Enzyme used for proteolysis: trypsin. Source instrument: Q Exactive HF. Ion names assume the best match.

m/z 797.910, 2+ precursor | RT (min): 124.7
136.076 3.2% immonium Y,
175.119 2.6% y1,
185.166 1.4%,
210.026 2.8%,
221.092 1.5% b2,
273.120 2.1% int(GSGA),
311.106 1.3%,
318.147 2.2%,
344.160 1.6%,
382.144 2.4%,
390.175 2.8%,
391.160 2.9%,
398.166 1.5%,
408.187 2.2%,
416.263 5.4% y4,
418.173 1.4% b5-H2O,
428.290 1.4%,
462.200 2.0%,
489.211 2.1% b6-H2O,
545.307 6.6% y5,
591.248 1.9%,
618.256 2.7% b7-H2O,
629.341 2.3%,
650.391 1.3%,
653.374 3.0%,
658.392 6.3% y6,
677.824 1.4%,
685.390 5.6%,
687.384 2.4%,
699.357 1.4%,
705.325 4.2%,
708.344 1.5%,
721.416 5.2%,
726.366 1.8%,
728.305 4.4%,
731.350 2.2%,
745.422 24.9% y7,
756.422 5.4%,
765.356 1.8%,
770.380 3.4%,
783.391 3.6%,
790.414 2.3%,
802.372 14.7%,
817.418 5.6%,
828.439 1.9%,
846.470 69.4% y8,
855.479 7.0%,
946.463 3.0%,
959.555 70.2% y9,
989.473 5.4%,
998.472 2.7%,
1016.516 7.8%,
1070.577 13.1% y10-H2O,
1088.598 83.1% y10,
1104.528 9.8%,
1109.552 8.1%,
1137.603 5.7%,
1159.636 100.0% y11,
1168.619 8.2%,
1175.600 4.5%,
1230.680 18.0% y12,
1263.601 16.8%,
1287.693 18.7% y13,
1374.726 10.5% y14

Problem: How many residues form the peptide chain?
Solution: 16 residues.

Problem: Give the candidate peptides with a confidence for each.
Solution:
1. YGSGAAELTSIEAVAR (prob. 99%)

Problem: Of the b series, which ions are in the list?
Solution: b2.

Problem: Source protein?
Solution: Putative transmembrane protein (BN1205_014450, A0A0F7UNE5, Toxoplasma gondii), residues 210 to 225.

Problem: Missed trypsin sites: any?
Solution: No missed cleavages.